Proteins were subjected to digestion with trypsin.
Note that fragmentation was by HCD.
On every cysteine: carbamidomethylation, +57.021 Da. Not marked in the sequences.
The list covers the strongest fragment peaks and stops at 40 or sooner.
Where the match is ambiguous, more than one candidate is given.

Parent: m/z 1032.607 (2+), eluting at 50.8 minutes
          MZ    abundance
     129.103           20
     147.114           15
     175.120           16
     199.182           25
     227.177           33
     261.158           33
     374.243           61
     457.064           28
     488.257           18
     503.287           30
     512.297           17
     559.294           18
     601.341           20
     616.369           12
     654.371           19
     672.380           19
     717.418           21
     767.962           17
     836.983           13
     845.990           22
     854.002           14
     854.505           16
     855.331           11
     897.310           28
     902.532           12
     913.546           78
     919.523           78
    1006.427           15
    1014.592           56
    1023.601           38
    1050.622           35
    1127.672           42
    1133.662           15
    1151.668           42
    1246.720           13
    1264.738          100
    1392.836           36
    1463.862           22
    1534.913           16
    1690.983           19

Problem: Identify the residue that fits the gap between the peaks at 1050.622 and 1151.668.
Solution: The distance between the peaks is 101.046, which fits the residue mass of threonine (T), 101.048.

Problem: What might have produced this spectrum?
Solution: IIMTAAAKHLTPVTLELGGK (very high)

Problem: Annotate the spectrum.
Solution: 129.103 = y1-H2O; 147.114 = y1; 199.182 = a2; 227.177 = b2; 261.158 = y3; 374.243 = y4; 503.287 = y5; 512.297 = b5-H2O; 601.341 = b6; 616.369 = y6; 654.371 = b7-H2O; 672.380 = b7; 717.418 = y7; 767.962 = y15²⁺; 836.983 = b16-H2O²⁺; 845.990 = b16²⁺; 854.002 = y17²⁺; 854.505 = y17²⁺ M+1; 902.532 = b17²⁺; 913.546 = y9; 919.523 = y18²⁺; 1014.592 = y10; 1023.601 = parent-H2O²⁺; 1050.622 = b10; 1127.672 = y11; 1133.662 = b11-H2O; 1151.668 = b11; 1246.720 = y12-H2O; 1264.738 = y12; 1392.836 = y13; 1463.862 = y14; 1534.913 = y15; 1690.983 = b16

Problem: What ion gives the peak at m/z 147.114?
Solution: m/z 147.114: y1, the last residue (K), charge 1+.

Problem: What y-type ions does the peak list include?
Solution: y1, y3, y4, y5, y6, y7, y9, y10, y11, y12, y13, y14, y15, y17 and y18.

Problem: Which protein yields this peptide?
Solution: Aldehyde dehydrogenase, dimeric NADP-preferring (ALDH3A1, P30838), residues 195 to 214.